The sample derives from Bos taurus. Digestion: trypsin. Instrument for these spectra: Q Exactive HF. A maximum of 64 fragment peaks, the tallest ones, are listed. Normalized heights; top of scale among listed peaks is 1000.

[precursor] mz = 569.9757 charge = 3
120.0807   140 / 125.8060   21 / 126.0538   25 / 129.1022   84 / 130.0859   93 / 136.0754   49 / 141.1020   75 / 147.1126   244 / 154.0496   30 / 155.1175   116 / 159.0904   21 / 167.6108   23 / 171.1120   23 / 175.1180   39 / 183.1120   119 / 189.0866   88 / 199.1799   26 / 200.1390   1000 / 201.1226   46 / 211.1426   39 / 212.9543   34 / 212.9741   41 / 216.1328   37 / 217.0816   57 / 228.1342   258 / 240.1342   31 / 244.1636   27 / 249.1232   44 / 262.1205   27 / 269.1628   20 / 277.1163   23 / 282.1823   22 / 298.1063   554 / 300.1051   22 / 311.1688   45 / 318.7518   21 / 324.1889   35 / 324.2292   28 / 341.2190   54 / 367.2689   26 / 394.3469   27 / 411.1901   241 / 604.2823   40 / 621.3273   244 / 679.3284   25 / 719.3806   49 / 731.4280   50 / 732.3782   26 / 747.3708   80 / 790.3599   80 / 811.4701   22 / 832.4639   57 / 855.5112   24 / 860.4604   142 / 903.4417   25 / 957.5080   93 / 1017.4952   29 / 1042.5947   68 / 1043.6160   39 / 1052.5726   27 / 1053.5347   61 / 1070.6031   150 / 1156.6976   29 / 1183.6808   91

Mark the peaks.
147.1126 is y1+ +K; 298.1063 is y2+ +C(+47.98); 411.1901 is y3+ +I; 621.3273 is y5+ +PI; 311.1688 is y5++; 1053.5347 is y8+ +FRE; 228.1342 is b2+ +NI; 341.2190 is b3+ +L; 129.1022 is y1-H2O+; 130.0859 is y1-NH3+; 732.3782 is y13-NH3++; 324.1889 is b3-NH3+; 200.1390 is a2+; 171.1120 is LG internal; 183.1120 is TV-H2O internal; 201.1226 is TV internal; 211.1426 is PI internal; 324.2292 is PII internal; 120.0807 is imm F

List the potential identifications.
#1 NILGGTVFREPIIC(+47.98)K, 0.90

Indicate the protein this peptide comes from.
Isocitrate dehydrogenase [NADP], mitochondrial (IDH2, Q04467), residues 141 to 155.